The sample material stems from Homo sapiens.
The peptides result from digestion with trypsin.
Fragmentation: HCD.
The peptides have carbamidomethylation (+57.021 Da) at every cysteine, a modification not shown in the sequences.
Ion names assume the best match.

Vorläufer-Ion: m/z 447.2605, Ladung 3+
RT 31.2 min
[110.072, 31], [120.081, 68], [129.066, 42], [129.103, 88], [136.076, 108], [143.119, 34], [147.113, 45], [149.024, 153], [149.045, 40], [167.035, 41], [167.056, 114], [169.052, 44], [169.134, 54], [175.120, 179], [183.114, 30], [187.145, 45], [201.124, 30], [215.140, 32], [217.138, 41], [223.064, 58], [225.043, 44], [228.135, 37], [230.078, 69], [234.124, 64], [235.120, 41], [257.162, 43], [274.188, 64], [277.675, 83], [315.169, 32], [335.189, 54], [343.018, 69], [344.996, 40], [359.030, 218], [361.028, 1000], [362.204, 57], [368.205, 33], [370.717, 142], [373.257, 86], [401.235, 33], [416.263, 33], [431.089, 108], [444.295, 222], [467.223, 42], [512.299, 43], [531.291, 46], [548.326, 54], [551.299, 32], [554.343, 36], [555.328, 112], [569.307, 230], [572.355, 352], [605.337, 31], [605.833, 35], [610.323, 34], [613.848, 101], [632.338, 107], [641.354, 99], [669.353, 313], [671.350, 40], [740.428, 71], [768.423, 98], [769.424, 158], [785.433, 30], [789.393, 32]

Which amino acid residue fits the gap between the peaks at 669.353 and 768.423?
Delta = 99.070; match: valine (V) (residue mass 99.068).

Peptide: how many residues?
12 amino acid residues.

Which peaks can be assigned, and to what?
175.120 y1 +R | 274.188 y2 +V | 373.257 y3 +V | 444.295 y4 +A | 572.355 y5 +Q | 548.326 y10++ | 613.848 y11++ +M | 401.235 b3 +LMR | 201.124 b3++ | 669.353 b6 +PNG | 768.423 b7 +V | 257.162 y2-NH3 | 555.328 y5-NH3 | 605.337 y11-NH3++ | 217.138 a2 | 641.354 a6 | 740.428 a7 | 368.205 internal RPN | 605.833 y11-NH3++ iso1

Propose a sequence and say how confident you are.
#1 LMRPNGVQAVVR	99%

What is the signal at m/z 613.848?
m/z 613.848 = y11++; the last 11 residues (MRPNGVQAVVR), charge 2+.

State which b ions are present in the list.
b3, b6 and b7.

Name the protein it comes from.
Transport and Golgi organization protein 6 homolog (TANGO6, Q9C0B7), residues 313 to 324.